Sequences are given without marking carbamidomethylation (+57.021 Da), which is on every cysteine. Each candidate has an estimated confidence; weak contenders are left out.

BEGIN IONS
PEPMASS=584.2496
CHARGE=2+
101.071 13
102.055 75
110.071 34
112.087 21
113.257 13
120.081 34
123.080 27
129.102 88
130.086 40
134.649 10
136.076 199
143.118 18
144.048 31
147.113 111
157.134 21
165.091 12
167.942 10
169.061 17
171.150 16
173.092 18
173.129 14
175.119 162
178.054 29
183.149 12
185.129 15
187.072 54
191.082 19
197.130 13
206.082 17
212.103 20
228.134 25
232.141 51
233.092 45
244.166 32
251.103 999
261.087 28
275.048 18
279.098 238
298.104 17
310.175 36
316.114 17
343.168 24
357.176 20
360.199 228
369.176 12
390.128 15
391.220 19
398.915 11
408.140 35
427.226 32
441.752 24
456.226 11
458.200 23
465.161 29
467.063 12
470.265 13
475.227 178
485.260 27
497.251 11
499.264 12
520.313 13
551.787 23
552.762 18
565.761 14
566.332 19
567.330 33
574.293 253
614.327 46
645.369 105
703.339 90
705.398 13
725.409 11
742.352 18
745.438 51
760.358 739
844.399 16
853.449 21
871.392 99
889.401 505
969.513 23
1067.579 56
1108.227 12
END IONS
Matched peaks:
175.119	y1
232.141	y2
360.199	y3
475.227	y4
574.293	y5
703.339	y6
760.358	y7
889.401	y8
279.098	b2
408.140	b3
465.161	b4
458.200	y4-NH3
742.352	y7-H2O
871.392	y8-H2O
261.087	b2-H2O
390.128	b3-H2O
251.103	a2
169.061	int EG-H2O
187.072	int EG
298.104	int EGE-H2O
316.114	int EGE
101.071	immonium Q
102.055	immonium E
112.087	immonium R-NH3
136.076	immonium Y
Best candidate: DYEGEVDQGR (almost certain, 99%)
Mods: none; Formula: C47H70N14O21; Calculated monoisotopic mass: 1166.4840 Da; Cleavages seen: 8 of 9; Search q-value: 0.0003; Protein match: U1 small nuclear ribonucleoprotein 70 kDa-like isoform X2 (LOC107759222, A0A1S3WY26); Residues: 352-361; Order not fixed by the main ion series: D1-Y2

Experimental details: The sample derives from Nicotiana benthamiana. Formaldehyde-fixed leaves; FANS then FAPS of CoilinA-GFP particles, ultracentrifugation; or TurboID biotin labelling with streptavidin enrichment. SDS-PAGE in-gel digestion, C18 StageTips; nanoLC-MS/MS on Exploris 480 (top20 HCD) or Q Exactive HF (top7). Conditions of this sample: material: leaf nuclear fractions and isolated Cajal bodies; extract: fluorescence-activated sorted nuclei and particles, crosslink reversed; method: label-free, Orbitrap Exploris 480, top20 HCD; pooled peak list. Proteins were subjected to digestion with trypsin. Processing: isotope clusters collapsed and converted to charge 1; other peaks left as measured.